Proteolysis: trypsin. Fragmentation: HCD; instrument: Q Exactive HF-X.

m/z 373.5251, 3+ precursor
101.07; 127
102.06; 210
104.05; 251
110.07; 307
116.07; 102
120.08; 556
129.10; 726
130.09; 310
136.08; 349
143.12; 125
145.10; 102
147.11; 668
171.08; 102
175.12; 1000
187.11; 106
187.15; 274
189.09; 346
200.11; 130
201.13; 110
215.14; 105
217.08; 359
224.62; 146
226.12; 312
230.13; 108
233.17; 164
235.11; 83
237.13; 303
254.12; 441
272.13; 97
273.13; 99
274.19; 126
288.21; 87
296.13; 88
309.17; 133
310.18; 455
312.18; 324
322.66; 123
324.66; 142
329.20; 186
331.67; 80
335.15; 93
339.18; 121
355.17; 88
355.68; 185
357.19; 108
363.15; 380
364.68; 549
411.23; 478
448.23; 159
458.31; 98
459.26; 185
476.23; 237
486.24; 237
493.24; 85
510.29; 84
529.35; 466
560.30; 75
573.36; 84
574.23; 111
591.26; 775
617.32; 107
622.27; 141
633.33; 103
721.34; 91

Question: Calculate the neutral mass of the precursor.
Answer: Using (m/z − 1.00728) × 3, the mass is 1117.553 Da.

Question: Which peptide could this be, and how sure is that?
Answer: ENHIDVTYK
ID confidence: confident
Runners-up: none found

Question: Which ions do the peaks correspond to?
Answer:
ion	m/z
b5-18	591.26
y1-18	129.10
y1	147.11
y3	411.23
y2	310.18
b3-18	363.15
immonium Y	136.08
y1-17	130.09
immonium H	110.07
b4-18	476.23
a1	102.06
b5-18(2+)	296.13
y4	510.29

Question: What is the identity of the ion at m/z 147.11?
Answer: m/z 147.11, ion y1, the last residue (K), charge 1+.

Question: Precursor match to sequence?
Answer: Theoretical m/z 373.5207; mass error +11.7 ppm.

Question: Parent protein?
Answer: ATP-grasp domain-containing protein (KII88_00955, A0AB35FX43, Leuconostoc gelidum), residues 520 to 528; number of other genes with the same peptide: 2.

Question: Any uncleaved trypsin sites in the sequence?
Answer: No missed sites.